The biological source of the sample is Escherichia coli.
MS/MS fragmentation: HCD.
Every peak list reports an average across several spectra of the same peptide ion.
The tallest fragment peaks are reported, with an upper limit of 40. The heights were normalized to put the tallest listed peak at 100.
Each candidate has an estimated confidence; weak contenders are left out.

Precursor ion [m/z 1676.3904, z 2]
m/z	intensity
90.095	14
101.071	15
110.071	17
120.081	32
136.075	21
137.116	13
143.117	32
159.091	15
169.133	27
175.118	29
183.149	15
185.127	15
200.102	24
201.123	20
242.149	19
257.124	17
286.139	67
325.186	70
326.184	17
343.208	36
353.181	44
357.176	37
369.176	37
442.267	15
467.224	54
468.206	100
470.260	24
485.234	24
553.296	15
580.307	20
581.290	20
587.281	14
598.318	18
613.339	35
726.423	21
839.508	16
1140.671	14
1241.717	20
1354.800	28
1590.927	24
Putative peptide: QAGIDLLPVGDFAWYDHVLTTSLLLGNVPAR 90%
Elemental formula: C155H239N39O44; Monoisotopic mass: 3350.7663 Da
Annotated peaks: a1 101.071, immonium H 110.071, immonium F 120.081, immonium Y 136.075, immonium W 159.091, y1 175.118, b2 200.102, internal SL 201.123, internal AGI 242.149, b3 257.124, internal GID 286.139, y3-NH3 326.184, y3 343.208, b4-NH3 353.181, internal AGID 357.176, internal PVGD 369.176, b5-H2O 467.224, b5-NH3 468.206, b5 485.234, b6-H2O 580.307, b6-NH3 581.290, internal PVGDFA 587.281, b6 598.318, y6 613.339, y7 726.423, y8 839.508, y11 1140.671, y12 1241.717, y13 1354.800, y15 1590.927